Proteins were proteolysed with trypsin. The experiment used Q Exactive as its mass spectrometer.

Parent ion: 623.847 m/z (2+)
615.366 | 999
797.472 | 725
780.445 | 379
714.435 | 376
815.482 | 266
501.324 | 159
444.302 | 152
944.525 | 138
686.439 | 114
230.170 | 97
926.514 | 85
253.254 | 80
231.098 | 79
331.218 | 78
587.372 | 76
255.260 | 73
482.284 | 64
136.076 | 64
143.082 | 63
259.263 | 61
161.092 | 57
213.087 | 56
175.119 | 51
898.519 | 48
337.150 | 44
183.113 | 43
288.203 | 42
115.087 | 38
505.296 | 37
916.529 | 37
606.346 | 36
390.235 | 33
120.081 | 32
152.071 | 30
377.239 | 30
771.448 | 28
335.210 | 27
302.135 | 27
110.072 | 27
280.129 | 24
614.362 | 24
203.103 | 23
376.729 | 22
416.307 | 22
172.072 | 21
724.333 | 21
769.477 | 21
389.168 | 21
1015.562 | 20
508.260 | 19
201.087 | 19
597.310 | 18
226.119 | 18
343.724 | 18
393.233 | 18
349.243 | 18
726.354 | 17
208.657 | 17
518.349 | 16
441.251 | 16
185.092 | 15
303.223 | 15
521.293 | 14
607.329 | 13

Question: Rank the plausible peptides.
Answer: [TMT6plex]-TIGNVTEAAAA [99%]

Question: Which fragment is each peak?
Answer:
y2+: 161.09
b1+: 331.22
b2+: 444.30
b3+: 501.32
b4+: 615.37
b5+: 714.44
b6+: 815.48
b7+: 944.53
b8+: 1015.56
y2-H2O+: 143.08
b6-H2O+: 797.47
b7-H2O+: 926.51
a1+: 303.22
a2+: 416.31
a4+: 587.37
a5+: 686.44
a7+: 916.53
int(GN): 172.07
int(EA): 201.09
int(TE-CO): 203.10
int(TE-H2O): 213.09
int(TE): 231.10
int(TEA): 302.14
cleaved tag: 230.17

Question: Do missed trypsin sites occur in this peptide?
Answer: There are none.